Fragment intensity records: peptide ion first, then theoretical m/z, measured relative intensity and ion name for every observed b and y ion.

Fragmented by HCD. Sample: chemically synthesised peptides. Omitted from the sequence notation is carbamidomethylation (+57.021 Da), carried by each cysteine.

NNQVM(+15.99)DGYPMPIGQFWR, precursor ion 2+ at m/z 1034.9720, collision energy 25
175.119 100 y1
229.093 70 b2
357.152 210 b3
361.198 100 y2
456.220 140 b4
508.267 70 y3
693.347 220 y5
718.282 40 b6
775.304 30 b7
807.366 60 y13^2
856.900 40 y14^2
903.484 480 y7
938.367 200 b8
1131.577 999 y9
1166.460 60 b10
1294.640 150 y10
1351.662 100 y11
1466.688 70 y12
1613.724 160 y13
1712.792 50 y14

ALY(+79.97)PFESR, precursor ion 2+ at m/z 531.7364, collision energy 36
175.119 70 y1
185.128 270 b2
262.151 220 y2
318.161 120 y5^2
391.194 70 y3
428.158 130 b3
439.676 10 y6^2
496.218 20 y7^2
538.262 110 y4
635.315 999 y5
878.344 320 y6

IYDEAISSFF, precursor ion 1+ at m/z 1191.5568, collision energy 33
166.086 20 y1
277.155 190 b2
313.155 170 y2
392.182 470 b3
400.187 30 y3
487.219 30 y4
521.224 290 b4
592.261 999 b5
600.303 30 y5
705.345 140 b6
792.377 40 b7
879.409 20 b8

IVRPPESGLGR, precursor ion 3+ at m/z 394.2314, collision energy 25
175.119 20 y1
213.160 40 b2
232.140 40 y2
233.660 20 b4^2
245.143 20 y5^2
345.224 30 y3
346.708 30 b6^2
369.261 30 b3
390.224 10 b7^2
402.246 80 y4
406.717 40 y8^2
466.314 30 b4
484.767 679 y9^2
489.278 200 y5
534.301 999 y10^2
692.409 50 b6
812.426 40 y8
836.462 10 b8

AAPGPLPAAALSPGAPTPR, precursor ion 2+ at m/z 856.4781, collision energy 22
507.293 40 b6
695.383 20 y7
708.404 20 y15^2
782.416 20 y8
785.441 999 y17^2
820.960 10 y18^2
966.537 10 y10
1205.664 70 y13

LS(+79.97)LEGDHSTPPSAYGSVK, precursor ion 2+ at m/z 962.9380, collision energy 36
147.113 120 y1
246.181 100 y2
333.213 80 y3
390.235 180 y4
553.298 150 y5
615.809 40 y12^2
624.335 60 y6
701.833 20 y14^2
711.367 50 y7
766.355 20 y15^2
808.420 140 y8
822.897 10 y16^2
905.473 999 y9
1006.520 170 y10
1093.552 160 y11
1230.611 60 y12